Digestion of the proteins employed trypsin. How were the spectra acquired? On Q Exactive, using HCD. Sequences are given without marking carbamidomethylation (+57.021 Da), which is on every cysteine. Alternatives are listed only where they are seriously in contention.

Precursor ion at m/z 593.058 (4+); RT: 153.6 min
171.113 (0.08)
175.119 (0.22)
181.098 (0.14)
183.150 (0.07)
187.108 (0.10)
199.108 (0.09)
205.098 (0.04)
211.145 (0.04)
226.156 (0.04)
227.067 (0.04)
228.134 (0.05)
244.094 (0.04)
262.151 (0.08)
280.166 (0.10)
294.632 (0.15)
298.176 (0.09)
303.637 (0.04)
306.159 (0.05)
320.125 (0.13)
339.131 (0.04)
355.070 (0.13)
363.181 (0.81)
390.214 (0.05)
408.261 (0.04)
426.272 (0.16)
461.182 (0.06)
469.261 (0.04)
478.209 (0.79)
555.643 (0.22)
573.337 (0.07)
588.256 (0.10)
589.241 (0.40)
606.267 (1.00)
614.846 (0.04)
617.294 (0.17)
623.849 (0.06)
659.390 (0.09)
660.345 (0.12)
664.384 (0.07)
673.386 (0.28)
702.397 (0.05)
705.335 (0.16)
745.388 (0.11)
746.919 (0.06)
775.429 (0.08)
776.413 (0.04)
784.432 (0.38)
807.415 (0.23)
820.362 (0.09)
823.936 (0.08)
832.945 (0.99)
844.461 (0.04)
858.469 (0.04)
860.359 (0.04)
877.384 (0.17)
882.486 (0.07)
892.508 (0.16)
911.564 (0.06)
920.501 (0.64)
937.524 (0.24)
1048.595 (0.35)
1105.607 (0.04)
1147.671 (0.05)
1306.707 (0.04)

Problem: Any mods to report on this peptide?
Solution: No.

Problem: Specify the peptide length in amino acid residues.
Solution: It has 21 residues.

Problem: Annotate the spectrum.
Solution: 175.119 -> y1; 306.159 -> y2; 363.181 -> y3; 478.209 -> y4; 606.267 -> y5; 303.637 -> y5++; 705.335 -> y6; 820.362 -> y7; 877.384 -> y8; 171.113 -> b2; 660.345 -> b6; 807.415 -> b7; 920.501 -> b8; 1048.595 -> b9; 623.849 -> b11++; 673.386 -> b12++; 746.919 -> b13++; 775.429 -> b14++; 832.945 -> b15++; 882.486 -> b16++; 461.182 -> y4-NH3; 588.256 -> y5-H2O; 589.241 -> y5-NH3; 294.632 -> y5-H2O++; 860.359 -> y8-NH3; 614.846 -> b11-H2O++; 664.384 -> b12-H2O++; 823.936 -> b15-H2O++; 892.508 -> a8; 181.098 -> int(PT-H2O); 199.108 -> int(PT); 205.098 -> int(GF); 226.156 -> int(KP); 228.134 -> int(VQ); 244.094 -> int(QD); 280.166 -> int(PTV-H2O); 298.176 -> int(PTV); 320.125 -> int(FGD); 426.272 -> int(KPTV); 617.294 -> int(PTVFGD)

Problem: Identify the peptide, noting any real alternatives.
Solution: LGERGFFIKPTVFGDVQDGMR
Match confidence: high

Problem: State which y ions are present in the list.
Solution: y1, y2, y3, y4, y5, y6, y7 and y8.